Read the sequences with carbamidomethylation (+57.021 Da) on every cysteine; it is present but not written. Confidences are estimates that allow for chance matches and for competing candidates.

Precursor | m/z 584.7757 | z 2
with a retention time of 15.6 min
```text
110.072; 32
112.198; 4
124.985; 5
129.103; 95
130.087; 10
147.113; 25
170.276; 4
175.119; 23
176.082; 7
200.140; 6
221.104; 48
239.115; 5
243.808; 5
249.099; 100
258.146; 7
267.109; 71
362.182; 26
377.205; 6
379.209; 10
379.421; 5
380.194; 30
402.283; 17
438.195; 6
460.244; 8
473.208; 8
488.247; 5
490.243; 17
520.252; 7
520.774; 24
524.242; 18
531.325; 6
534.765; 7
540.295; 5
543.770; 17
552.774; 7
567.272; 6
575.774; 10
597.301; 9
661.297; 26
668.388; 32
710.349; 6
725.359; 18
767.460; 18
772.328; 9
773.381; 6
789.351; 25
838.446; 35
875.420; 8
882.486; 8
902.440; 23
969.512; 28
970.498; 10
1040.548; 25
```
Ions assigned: 110.07: imm. H; 129.10: y1-H2O; 130.09: y1-NH3; 147.11: y1; 239.12: a2; 249.10: b2-H2O; 258.15: y2-H2O; 267.11: b2; 362.18: b3-H2O; 377.21: y3; 379.21: internal-HLQ; 380.19: b3; 438.20: b7-H2O++; 460.24: y4-CH4SO; 490.24: b4-H2O; 520.25: y8++; 524.24: y4; 552.77: parent-CH4SO++; 575.77: parent-H2O++; 597.30: y5-CH4SO; 661.30: y5; 725.36: y6-CH4SO; 772.33: y6-NH3; 789.35: y6; 838.45: y7-CH4SO; 902.44: y7
Proposed peptides:
#1 EHLQHM(ox)TEK - 99%
PTMs: oxidation on M6
Formula: C48H77N15O17S
Precursor mass error: +2.2 ppm
Intensity explained: 65%
Taxon: Homo sapiens
Precursor neutral mass: 1167.537 Da
Order not shown by the fragments: T7-E8

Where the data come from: Origin (species): Homo sapiens. Conditions of this sample: material: cell line; strain: PEO1. Digest: trypsin. These are HCD spectra.